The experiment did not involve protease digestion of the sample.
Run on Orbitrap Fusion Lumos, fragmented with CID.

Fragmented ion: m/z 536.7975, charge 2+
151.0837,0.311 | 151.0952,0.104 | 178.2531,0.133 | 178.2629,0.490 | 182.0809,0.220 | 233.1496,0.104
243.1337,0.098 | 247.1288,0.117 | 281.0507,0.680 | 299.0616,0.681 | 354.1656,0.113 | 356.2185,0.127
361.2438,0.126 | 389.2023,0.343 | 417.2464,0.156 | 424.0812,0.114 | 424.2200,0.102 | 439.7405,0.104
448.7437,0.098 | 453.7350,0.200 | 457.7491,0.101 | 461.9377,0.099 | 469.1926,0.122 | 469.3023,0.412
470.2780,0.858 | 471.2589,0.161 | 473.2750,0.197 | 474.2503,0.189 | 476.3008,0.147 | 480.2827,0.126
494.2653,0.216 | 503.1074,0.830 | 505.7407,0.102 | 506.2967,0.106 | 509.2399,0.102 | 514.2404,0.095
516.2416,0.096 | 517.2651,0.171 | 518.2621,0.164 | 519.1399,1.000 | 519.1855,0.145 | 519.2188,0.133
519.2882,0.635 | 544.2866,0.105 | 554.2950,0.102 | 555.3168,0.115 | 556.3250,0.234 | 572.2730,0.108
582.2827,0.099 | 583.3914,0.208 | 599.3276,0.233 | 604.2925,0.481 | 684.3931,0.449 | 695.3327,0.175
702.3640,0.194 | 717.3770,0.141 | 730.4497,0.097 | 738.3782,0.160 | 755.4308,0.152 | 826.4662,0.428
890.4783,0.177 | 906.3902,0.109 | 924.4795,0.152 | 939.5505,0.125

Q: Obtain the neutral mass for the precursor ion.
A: 1071.580 Da, from (m/z − 1.00728) × 2.

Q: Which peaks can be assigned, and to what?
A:
| m/z | ion |
|---|---|
| 247.1288 | y2 +LD |
| 389.2023 | y4 +AA |
| 517.2651 | y6 +GA |
| 604.2925 | y7 +S |
| 717.3770 | y8 +I |
| 243.1337 | b2 +IE |
| 356.2185 | b3 +I |
| 469.3023 | b4 +I |
| 684.3931 | b7 +SGA |
| 755.4308 | b8 +A |
| 826.4662 | b9 +A |
| 939.5505 | b10 +L |

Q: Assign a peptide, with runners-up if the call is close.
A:
  IEIISGAAALD	almost certain

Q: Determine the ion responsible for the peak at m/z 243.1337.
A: Assignment for m/z 243.1337: b2, i.e. the first 2 residues (IE), charge 1+.

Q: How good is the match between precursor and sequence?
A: Referenced to the computed m/z of 536.7979, the error is -0.7 ppm.

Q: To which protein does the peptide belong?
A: ATP synthase F(1) complex subunit gamma, mitochondrial (ATP5F1C, P36542), residues 288 to 298.